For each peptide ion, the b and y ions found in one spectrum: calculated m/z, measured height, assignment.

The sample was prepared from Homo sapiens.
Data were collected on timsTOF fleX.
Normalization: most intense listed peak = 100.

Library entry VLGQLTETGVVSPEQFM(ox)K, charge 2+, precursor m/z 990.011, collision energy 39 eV
398.24	100	b4
441.22	29	y3
511.32	21	b5
569.28	35	y4
612.37	64	b6
741.41	13	b7
795.37	39	y6
842.46	82	b8
882.40	72	y7
899.48	40	b9
981.47	44	y8
998.55	32	b10
1097.62	47	b11
1137.56	53	y10
1184.65	9	b12
1238.61	33	y11
1367.65	20	y12
1468.70	38	y13

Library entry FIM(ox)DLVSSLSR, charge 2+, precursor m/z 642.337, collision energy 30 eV
261.16	29	b2
375.24	49	y3
408.20	79	b3
462.27	47	y4
523.22	96	b4
549.30	100	y5
636.31	46	b5
648.37	69	y6
735.37	34	b6
761.45	100	y7
822.41	64	b7
876.48	79	y8
1023.51	77	y9

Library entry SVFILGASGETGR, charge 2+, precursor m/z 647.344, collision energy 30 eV
334.18	21	b3
447.26	45	b4
462.23	17	y4
519.25	25	y5
560.34	25	b5
606.28	16	y6
617.37	14	b6
677.32	16	y7
688.40	19	b7
734.34	100	y8
775.43	7	b8
847.43	31	y9
960.51	17	y10
961.50	13	b10
1107.58	13	y11

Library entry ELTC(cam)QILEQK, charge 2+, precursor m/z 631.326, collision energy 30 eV
517.30	100	y4
630.38	56	y5
758.44	51	y6
858.44	12	b7
918.47	65	y7
1019.52	61	y8

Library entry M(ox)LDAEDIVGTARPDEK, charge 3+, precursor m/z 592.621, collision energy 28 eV
437.22	73	y8++
447.19	42	b4
488.24	37	y4
543.30	80	y10++
600.81	76	y11++
665.34	91	y12++
700.85	47	y13++
715.37	100	y6
758.37	66	y14++
804.34	41	b7
816.42	50	y7
873.44	59	y8
972.51	54	y9

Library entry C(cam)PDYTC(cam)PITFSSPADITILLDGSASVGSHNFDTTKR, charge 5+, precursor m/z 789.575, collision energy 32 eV
581.78	20	y10++
637.23	86	b5
782.38	58	y15++
797.26	38	b6
839.89	79	y16++
896.43	100	y17++
952.98	64	y18++
1007.40	44	b8
1009.52	67	y19++
1060.04	38	y20++
1116.58	45	y21++
1429.58	10	b12